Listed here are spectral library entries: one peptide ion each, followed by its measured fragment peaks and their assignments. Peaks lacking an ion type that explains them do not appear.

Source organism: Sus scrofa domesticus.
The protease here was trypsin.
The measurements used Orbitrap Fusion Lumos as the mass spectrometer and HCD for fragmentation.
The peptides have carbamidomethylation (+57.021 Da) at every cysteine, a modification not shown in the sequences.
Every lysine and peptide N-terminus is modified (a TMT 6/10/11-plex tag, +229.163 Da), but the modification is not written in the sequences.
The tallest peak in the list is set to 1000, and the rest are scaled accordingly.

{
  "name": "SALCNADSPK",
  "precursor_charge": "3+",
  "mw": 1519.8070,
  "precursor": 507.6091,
  "m_z": [133.043, 230.169, 237.167, 317.202, 360.244, 376.275, 388.239, 473.328, 501.323, 560.360, 633.359, 661.354, 675.387, 775.397],
  "I": [93, 1000, 150, 98, 73, 725, 499, 614, 499, 159, 90, 183, 94, 111],
  "assignment": ["imm C(cam)", "whole tag", "y2++", "b1", "a2", "y1", "b2", "y2", "b3", "y3", "a4", "b4", "y4", "b5"]
}
Conf.: 99%

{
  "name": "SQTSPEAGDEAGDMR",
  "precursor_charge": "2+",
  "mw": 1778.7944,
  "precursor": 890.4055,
  "m_z": [158.092, 175.119, 227.102, 230.170, 244.092, 289.132, 289.206, 298.139, 306.159, 317.202, 373.136, 417.266, 445.261, 470.188, 518.313, 528.300, 546.308, 549.244, 605.346, 615.329, 633.341, 660.276, 678.287, 831.441, 850.334, 859.436, 902.482, 921.370, 930.475, 1084.503, 1102.521, 1147.469, 1231.563, 1234.498, 1335.551, 1359.618],
  "I": [57, 193, 79, 328, 48, 95, 49, 27, 1000, 169, 40, 102, 131, 60, 116, 28, 148, 91, 96, 67, 211, 43, 249, 53, 52, 134, 25, 85, 40, 34, 89, 124, 51, 70, 50, 33],
  "assignment": ["y1-NH3", "y1", "int PE", "whole tag", "int AGD", "y2-NH3", "a1", "int PEA", "y2", "b1", "int EAGD", "a2", "b2", "int PEAGD", "a3", "b3-H2O", "b3", "y5", "a4", "b4-H2O", "b4", "y6-H2O", "y6", "a6", "y8", "b6", "a7", "y9", "b7", "b9-H2O", "b9", "y11", "b10", "y12", "y13", "b12"]
}
Conf.: 99%

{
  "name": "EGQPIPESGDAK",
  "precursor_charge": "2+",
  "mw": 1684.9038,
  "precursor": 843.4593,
  "m_z": [199.107, 227.102, 230.170, 314.134, 331.217, 359.212, 376.275, 388.239, 416.234, 447.313, 486.182, 516.297, 526.281, 544.292, 562.338, 613.349, 619.360, 641.345, 706.392, 726.433, 754.428, 835.434, 914.475, 932.486, 1045.568, 1142.623],
  "I": [43, 88, 974, 24, 161, 277, 272, 78, 317, 500, 78, 524, 38, 1000, 41, 30, 76, 227, 151, 279, 166, 76, 31, 590, 30, 66],
  "assignment": ["int PE-CO", "int PE", "whole tag", "int PES", "a1", "b1", "y1", "a2", "b2", "y2", "int PESGD", "a3", "b3-H2O", "b3", "y3", "a4", "y4", "b4", "y5", "a5", "b5", "y6", "y7-H2O", "y7", "y8", "y9"]
}
Conf.: 99%

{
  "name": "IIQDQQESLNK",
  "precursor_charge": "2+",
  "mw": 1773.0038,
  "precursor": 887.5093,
  "m_z": [230.170, 240.097, 242.149, 244.092, 258.108, 315.259, 343.254, 357.176, 372.151, 376.275, 428.343, 456.338, 473.291, 490.318, 556.401, 584.396, 603.402, 690.433, 699.423, 799.486, 801.466, 819.475, 827.481, 927.546, 930.516, 955.539, 1057.587, 1058.574, 1075.592, 1084.584, 1171.618, 1172.615],
  "I": [1000, 25, 24, 44, 12, 232, 327, 23, 24, 130, 38, 126, 15, 107, 16, 50, 36, 45, 157, 22, 14, 26, 31, 15, 12, 23, 12, 17, 15, 17, 10, 23],
  "assignment": ["whole tag", "int QE-H2O", "int IQ", "int QD", "int QE", "a1", "b1", "int IQD", "int QDQ", "y1", "a2", "b2", "y2-NH3", "y2", "a3", "b3", "y3", "y4", "b4", "a5", "y5-H2O", "y5", "b5", "a6", "y6-NH3", "b6", "y7-H2O", "y7-NH3", "y7", "b7", "b8", "y8-H2O"]
}
Conf.: 99%